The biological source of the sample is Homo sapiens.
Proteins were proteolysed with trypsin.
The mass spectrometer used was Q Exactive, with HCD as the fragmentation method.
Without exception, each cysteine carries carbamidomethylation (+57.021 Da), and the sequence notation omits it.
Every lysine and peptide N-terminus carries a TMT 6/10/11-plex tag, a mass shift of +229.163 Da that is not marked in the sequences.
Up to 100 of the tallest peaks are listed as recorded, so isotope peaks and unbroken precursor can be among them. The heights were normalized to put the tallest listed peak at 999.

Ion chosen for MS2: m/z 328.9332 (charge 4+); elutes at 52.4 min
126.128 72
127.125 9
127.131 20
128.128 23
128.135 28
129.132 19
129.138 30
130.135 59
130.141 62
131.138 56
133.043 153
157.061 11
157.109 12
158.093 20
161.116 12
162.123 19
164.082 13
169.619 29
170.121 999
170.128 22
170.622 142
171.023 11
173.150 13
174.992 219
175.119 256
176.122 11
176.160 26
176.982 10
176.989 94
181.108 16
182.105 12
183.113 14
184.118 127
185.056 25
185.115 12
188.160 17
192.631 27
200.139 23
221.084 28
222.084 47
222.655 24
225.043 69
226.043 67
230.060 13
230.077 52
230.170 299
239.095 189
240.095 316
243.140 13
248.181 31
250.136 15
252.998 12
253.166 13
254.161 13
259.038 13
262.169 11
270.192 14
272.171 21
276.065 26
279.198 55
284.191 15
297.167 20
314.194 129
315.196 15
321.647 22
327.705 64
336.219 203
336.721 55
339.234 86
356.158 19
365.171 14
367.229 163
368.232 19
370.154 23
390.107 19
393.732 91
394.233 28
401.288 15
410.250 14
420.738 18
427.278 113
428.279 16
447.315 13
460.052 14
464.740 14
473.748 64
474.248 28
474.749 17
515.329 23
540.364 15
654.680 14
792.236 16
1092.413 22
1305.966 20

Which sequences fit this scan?
HCDNLLRR (prob. 0.99)

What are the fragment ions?
reporter ion = 126.128, reporter ion = 127.125, reporter ion = 127.131, reporter ion = 128.128, reporter ion = 128.135, reporter ion = 129.132, reporter ion = 129.138, reporter ion = 130.135, reporter ion = 130.141, reporter ion = 131.138, imm(C(cam)) = 133.043, y1-H2O = 157.109, y1-NH3 = 158.093, y1 = 175.119, y1 13C = 176.122, b1^2+ = 184.118, y3^2+ = 222.655, whole tag = 230.170, y4^2+ = 279.198, y2-NH3 = 314.194, y2-NH3 13C = 315.196, b3^2+ = 321.647, y5^2+ = 336.219, y5^2+ 13C = 336.721, a1 = 339.234, b1 = 367.229, b1 13C = 368.232, b4-NH3^2+ = 370.154, internal CDN = 390.107, y6^2+ = 393.732, y6^2+ 13C = 394.233, y3-NH3 = 427.278, y3-NH3 13C = 428.279, y7-H2O^2+ = 464.740, y7^2+ = 473.748, y7^2+ 13C = 474.248, y7^2+ 13C2 = 474.749, y4-NH3 = 540.364

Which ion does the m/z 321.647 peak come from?
m/z 321.647 is b3^2+: the first 3 residues (HCD), charge 2+.

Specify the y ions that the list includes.
y1, y3, y4, y5, y6 and y7.

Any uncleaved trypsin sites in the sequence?
Cleavage was missed after R7, for a total of 1.